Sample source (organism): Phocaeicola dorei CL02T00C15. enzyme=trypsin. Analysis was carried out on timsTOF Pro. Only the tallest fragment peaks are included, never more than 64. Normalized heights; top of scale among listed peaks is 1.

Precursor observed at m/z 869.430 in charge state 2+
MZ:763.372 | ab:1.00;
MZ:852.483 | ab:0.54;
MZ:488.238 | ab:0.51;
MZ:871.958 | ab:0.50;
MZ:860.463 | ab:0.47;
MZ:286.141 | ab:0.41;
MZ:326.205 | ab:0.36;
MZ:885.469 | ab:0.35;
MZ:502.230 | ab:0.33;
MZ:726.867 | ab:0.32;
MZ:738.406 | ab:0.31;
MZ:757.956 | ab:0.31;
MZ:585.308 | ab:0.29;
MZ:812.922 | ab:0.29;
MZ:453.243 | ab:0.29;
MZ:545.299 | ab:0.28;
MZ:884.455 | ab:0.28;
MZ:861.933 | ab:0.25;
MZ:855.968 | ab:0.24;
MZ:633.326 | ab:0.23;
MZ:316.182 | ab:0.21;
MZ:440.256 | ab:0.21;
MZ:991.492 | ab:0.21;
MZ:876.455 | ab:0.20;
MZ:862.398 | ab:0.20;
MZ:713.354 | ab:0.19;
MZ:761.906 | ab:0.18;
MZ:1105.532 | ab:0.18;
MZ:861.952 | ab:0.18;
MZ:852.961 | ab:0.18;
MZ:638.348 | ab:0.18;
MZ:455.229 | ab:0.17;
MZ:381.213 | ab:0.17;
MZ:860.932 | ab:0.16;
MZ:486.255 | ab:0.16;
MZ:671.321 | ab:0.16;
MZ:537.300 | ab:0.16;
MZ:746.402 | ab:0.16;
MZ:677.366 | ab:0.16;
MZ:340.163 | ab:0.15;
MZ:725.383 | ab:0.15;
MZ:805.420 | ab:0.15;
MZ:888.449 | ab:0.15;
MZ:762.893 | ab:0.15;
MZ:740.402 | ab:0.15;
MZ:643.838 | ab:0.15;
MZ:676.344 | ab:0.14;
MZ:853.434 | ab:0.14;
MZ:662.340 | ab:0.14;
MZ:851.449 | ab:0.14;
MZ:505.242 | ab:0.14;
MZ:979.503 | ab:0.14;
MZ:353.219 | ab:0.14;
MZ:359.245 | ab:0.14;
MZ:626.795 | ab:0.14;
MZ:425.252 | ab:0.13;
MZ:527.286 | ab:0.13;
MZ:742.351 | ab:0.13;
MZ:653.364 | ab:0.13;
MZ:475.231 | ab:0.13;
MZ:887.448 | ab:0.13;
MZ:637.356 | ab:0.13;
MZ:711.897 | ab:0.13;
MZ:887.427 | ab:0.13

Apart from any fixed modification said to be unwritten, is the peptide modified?
Nope.

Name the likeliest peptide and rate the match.
EGVLSFNDISMGEIAR (prob. 99%)

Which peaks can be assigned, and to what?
[(286.141, "b3"), (359.245, "y3"), (381.213, "b4-H2O"), (486.255, "b5"), (527.286, "y5-H2O"), (545.299, "y5"), (626.795, "y11²⁺"), (633.326, "b6"), (676.344, "y6"), (726.867, "y13²⁺"), (763.372, "y7"), (862.398, "b8"), (876.455, "y8"), (991.492, "y9"), (1105.532, "y10")]

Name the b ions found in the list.
b3, b5, b6 and b8.